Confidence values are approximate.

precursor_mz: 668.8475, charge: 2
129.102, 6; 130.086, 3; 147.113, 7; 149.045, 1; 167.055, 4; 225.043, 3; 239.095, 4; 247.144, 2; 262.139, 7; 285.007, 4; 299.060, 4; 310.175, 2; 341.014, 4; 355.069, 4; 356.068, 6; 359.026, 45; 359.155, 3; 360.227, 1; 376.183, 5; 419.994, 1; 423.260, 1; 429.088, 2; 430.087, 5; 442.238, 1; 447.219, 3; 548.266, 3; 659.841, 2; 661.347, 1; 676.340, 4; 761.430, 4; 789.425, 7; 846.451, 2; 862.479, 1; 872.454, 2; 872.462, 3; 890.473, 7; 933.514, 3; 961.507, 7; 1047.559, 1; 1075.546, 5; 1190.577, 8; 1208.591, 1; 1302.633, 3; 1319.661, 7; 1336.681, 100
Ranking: {"RVE(+57.02)FSITANDK": "tentative, 40%", "(+57.02)-RVEFSITANDK": "doubtful, 25%", "other": "doubtful, 35%"}
These differ only in where the modification sits.
Peaks accounted for (top candidate):
- 129.102: y_1-H2O
- 130.086: y_1-NH3
- 147.113: y_1
- 262.139: y_2
- 359.155: y_3-NH3
- 376.183: y_3
- 442.238: b_3
- 447.219: y_4
- 548.266: y_5
- 659.841: p-H2O(2+)
- 661.347: y_6
- 676.340: b_5
- 761.430: a_6
- 789.425: b_6
- 862.479: a_7
- 872.462: b_7-H2O
- 890.473: b_7
- 933.514: a_8
- 961.507: b_8
- 1047.559: a_9
- 1075.546: b_9
- 1190.577: b_10
- 1336.681: p

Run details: The sample is from Flavobacterium johnsoniae. Experimental condition: strain: CJ1827 (streptomycin-resistant derivative of ATCC 17061); material: cell lysate; medium: Casitone Yeast Extract (CYE); extract: anti-GFP co-immunoprecipitation after DSSO cross-linking. Enzymatic digestion was performed using trypsin. The mass spectrometer was Q Exactive Plus. Note that fragments of known charge are reported as if singly charged.